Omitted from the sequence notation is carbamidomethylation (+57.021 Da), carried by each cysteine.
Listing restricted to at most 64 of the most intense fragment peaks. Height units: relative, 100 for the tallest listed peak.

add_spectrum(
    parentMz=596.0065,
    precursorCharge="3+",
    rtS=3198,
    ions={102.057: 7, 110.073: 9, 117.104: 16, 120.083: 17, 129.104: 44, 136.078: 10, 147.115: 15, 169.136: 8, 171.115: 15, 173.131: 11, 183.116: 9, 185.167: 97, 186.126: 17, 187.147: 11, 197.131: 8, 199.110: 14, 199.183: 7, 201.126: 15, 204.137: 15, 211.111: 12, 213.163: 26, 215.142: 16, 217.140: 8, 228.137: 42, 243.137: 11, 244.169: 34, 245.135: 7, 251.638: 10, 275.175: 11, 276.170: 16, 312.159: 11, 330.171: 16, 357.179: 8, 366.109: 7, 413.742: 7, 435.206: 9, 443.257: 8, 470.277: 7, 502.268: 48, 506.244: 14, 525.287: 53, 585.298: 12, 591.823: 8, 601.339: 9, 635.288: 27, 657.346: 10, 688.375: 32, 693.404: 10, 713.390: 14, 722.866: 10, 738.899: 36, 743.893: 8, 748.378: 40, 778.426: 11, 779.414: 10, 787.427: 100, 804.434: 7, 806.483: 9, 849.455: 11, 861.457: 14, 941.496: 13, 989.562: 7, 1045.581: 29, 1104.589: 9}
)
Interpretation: VIPTGTIDKIIEACAGK
Chance of being right: 99%
Also possible: n/a
Formula: C78H136N20O25S
Matched intensity: 54%
Protein: 2-succinyl-5-enolpyruvyl-6-hydroxy-3-cyclohexene-1-carboxylate synthase (menD, A0AAW9JUB2)
Location: 205-221
Precursor neutral mass: 1784.998 Da
Peak annotations:
102.057 immonium E
129.104 y1-H2O
147.115 y1
185.167 a2
186.126 y2-H2O
204.137 y2
213.163 b2
275.175 y3
312.159 int. TID-H2O
330.171 int. TID
357.179 int. PTGT
435.206 y4
506.244 y5
525.287 y15+++
585.298 int. PTGTID
635.288 y6
688.375 y13++
738.899 y14++
748.378 y7
778.426 y15-H2O++
787.427 y15++
861.457 y8
989.562 y9
1104.589 y10

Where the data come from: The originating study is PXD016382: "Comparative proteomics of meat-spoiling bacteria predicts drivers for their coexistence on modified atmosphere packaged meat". Protein digestion was performed with trypsin. Instrument = Q Exactive HF-X; fragmentation = HCD.